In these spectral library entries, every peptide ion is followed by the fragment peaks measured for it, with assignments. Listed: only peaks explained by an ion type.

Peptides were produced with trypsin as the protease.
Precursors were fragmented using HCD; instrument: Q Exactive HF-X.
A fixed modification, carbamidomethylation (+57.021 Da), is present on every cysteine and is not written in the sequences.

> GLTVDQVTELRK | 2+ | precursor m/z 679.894
peak 129.1040 18 y1-18
peak 143.1198 44 a2
peak 147.1147 16 y1
peak 171.1151 37 b2
peak 173.1308 30 internal TV-28
peak 201.1260 21 internal TV
peak 254.1530 49 b3-18
peak 272.1638 68 b3
peak 303.2184 13 y2
peak 316.1543 16 internal TVD
peak 353.2233 28 b4-18
peak 416.3038 19 y3
peak 468.2487 9 b5-18
peak 494.7800 20 y8(2+)
peak 544.3152 27 y9(2+)
peak 545.3478 15 y4
peak 594.8407 47 y10(2+)
peak 646.3969 66 y5
peak 670.8916 18 precursor-18(2+)
peak 745.4648 37 y6
peak 856.5028 10 y7-17
peak 873.5265 42 y7
peak 971.5300 9 y8-17
peak 988.5543 100 y8
peak 1087.6228 30 y9
peak 1188.6754 19 y10
Confidence in the match: 99%

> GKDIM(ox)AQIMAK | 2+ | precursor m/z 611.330
peak 101.0728 10 immonium Q
peak 129.1042 100 y1-18
peak 130.0882 21 y1-17
peak 147.1149 41 y1
peak 186.1266 17 b2
peak 201.1262 20 y2-17
peak 218.1532 13 y2
peak 301.1543 15 b3
peak 661.3798 9 y6
peak 808.4184 9 y7
peak 921.4994 12 y8
peak 1036.5289 11 y9
Confidence in the match: 98%